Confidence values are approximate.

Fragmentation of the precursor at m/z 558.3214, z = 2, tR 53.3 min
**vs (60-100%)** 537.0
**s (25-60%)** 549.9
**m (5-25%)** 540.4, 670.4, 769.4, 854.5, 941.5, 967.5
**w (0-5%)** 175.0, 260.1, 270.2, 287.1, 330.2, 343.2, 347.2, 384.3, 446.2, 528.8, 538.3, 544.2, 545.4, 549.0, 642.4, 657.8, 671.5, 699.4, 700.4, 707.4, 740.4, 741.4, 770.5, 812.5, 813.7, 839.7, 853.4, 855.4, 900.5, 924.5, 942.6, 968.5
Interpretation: [+43.0058]-FRVPVGLER, 75%; something unlisted, 25%
Ions assigned: 670.4 y6; 769.4 y7; 941.5 b8; 671.5 y6 isotope; 347.2 b2; 175.0 y1; 812.5 b7; 942.6 b8 isotope; 446.2 b3; 770.5 y7 isotope; 699.4 b6; 330.2 b2-NH3; 813.7 b7 isotope

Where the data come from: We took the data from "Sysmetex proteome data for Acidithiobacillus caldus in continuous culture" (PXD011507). Sample species: Acidithiobacillus caldus. Conditions of this sample: strain: DSM 8584; genome: GCF_000175575.2; setting: axenic continuous culture, 38 °C; medium: Mackintosh basal salt medium with 5 mM potassium tetrathionate, pH 2.0. Cleavage enzyme: trypsin. Instrument and fragmentation method: LTQ Orbitrap Elite, CID. Expect fragment mass errors of up to 0.5 m/z.